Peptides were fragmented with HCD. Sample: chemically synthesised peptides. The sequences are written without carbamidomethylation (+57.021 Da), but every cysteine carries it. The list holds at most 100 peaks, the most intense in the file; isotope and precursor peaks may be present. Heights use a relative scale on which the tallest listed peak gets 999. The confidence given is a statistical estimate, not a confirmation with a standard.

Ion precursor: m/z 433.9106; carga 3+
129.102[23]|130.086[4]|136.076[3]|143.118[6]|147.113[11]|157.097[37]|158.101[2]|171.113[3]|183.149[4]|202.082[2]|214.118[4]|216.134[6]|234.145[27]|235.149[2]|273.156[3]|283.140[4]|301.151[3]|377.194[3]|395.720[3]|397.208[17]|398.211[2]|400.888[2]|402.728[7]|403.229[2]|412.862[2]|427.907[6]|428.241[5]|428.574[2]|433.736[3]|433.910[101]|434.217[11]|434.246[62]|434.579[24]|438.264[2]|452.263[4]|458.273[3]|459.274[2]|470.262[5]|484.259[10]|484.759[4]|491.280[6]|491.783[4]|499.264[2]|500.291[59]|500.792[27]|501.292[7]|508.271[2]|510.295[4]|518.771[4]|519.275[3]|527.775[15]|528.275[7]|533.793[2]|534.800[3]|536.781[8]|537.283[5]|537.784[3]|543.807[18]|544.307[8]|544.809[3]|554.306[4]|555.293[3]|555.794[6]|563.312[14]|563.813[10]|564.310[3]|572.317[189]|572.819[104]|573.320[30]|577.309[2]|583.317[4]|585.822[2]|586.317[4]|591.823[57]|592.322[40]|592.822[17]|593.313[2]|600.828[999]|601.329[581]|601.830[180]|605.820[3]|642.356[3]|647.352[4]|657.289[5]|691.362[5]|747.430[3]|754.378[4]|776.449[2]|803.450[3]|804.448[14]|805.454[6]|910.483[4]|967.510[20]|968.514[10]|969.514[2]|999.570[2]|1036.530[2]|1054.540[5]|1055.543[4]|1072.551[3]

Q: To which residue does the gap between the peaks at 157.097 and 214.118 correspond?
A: The step is 57.021; glycine (G) has residue mass 57.021 and matches it.

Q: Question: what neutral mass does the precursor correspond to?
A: In daltons, 1298.710, from (m/z − 1.00728) × 3.

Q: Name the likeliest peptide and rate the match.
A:
- VGGSPVRHLYSK | near certain

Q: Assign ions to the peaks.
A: 147.113 y1 +K | 234.145 y2 +S | 397.208 y3 +Y | 510.295 y4 +L | 647.352 y5 +H | 803.450 y6 +R | 999.570 y8 +PV | 500.291 y8²⁺ | 543.807 y9²⁺ +S | 572.317 y10²⁺ +G | 600.828 y11²⁺ +G | 400.888 y11³⁺ | 157.097 b2 +VG | 214.118 b3 +G | 301.151 b4 +S | 395.720 b8²⁺ | 452.263 b9²⁺ +L | 533.793 b10²⁺ +Y | 577.309 b11²⁺ +S | 130.086 y1-NH3 | 216.134 y2-H2O | 491.280 y8-H2O²⁺ | 534.800 y9-H2O²⁺ | 563.312 y10-H2O²⁺ | 591.823 y11-H2O²⁺ | 283.140 b4-H2O | 129.102 a2 | 273.156 a4 | 427.907 precursor-H2O³⁺ | 433.910 precursor³⁺ | 202.082 int. GGS | 136.076 Imm-Y | 158.101 b2 iso1 | 235.149 y2 iso1 | 398.211 y3 iso1 | 428.241 precursor-H2O³⁺ iso1 | 428.574 precursor-H2O³⁺ iso2 | 434.246 precursor³⁺ iso1 | 434.579 precursor³⁺ iso2 | 491.783 y8-H2O²⁺ iso1 | 500.792 y8²⁺ iso1 | 501.292 y8²⁺ iso2 | 544.307 y9²⁺ iso1 | 544.809 y9²⁺ iso2 | 563.813 y10-H2O²⁺ iso1 | 564.310 y10-H2O²⁺ iso2 | 572.819 y10²⁺ iso1 | 573.320 y10²⁺ iso2 | 592.322 y11-H2O²⁺ iso1 | 592.822 y11-H2O²⁺ iso2 | 601.329 y11²⁺ iso1 | 601.830 y11²⁺ iso2